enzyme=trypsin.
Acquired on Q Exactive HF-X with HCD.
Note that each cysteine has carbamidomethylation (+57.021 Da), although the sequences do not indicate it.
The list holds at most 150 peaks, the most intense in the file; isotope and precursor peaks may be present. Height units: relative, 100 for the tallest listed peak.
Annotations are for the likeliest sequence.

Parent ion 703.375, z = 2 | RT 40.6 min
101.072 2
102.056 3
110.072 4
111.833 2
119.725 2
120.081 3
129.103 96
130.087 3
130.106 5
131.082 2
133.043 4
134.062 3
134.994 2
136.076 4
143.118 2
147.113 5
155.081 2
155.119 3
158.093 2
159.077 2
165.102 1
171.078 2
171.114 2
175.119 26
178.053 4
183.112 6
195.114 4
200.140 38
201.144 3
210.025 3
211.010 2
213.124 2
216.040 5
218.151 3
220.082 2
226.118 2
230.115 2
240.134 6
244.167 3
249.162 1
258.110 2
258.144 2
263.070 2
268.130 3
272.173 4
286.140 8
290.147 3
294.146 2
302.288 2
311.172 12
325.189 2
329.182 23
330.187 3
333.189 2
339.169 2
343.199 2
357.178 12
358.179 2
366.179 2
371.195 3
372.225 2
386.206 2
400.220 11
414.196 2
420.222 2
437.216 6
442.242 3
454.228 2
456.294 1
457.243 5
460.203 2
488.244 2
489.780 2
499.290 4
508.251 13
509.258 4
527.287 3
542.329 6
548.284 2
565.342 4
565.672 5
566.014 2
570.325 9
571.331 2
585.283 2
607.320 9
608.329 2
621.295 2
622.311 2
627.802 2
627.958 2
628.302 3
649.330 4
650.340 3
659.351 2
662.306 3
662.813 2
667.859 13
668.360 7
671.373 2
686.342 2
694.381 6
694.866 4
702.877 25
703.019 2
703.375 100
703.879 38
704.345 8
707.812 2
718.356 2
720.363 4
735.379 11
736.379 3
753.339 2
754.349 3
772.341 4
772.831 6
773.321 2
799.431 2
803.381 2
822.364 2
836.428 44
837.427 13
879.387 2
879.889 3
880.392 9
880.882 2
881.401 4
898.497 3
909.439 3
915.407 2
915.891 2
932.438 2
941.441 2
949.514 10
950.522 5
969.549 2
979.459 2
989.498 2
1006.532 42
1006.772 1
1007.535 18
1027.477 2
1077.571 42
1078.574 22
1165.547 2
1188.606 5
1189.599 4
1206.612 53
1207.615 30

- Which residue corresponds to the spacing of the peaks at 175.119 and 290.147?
  The residue mass of aspartate (D) is 115.027, which matches the gap of 115.028.

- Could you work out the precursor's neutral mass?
  Neutral mass = 2 × (m/z − 1.00728) = 1404.735 Da.

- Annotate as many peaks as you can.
  imm Q = 101.072, imm E = 102.056, imm F = 120.081, int GI-CO = 143.118, y1-NH3 = 158.093, int GI = 171.114, y1 = 175.119, b2-NH3 = 183.112, b2 = 200.140, b2 iso1 = 201.144, int TQ = 230.115, int KE-H2O = 240.134, int EAG = 258.110, int KE = 258.144, y2 = 290.147, b3-H2O = 311.172, int ITQ-H2O = 325.189, b3 = 329.182, b3 iso1 = 330.187, int ITQ = 343.199, int EAGI = 371.195, a4 = 372.225, int KEAG = 386.206, b4 = 400.220, y3 = 437.216, b5 = 457.243, y4 = 508.251, y4 iso1 = 509.258, a6 = 542.329, b6 = 570.325, b6 iso1 = 571.331, y5 = 607.320, y12 2+ = 667.859, y12 2+ iso1 = 668.360, b7 = 671.373, precursor-NH3 2+ = 694.866, precursor 2+ = 703.375, precursor 2+ iso1 = 703.879, y6-NH3 = 718.356, y6 = 735.379, y6 iso1 = 736.379, b8 = 799.431, y7 = 836.428, y7 iso1 = 837.427, b9 = 898.497, y8 = 949.514, y8 iso1 = 950.522, y9-NH3 = 989.498, y9 = 1006.532, y9 iso1 = 1007.535, y10 = 1077.571, y10 iso1 = 1078.574, y11-H2O = 1188.606, y11 = 1206.612, y11 iso1 = 1207.615

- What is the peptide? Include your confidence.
    AKEAGITQVAFDR | 0.99

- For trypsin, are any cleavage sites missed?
  1 skipped, after K2.

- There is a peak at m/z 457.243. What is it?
  The ion b5 gives the peak at m/z 457.243; it corresponds to the first 5 residues (AKEAG), charge 1+.

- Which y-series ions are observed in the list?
  y1, y2, y3, y4, y5, y6, y7, y8, y9, y10, y11 and y12.

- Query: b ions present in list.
  b2, b3, b4, b5, b6, b7, b8 and b9.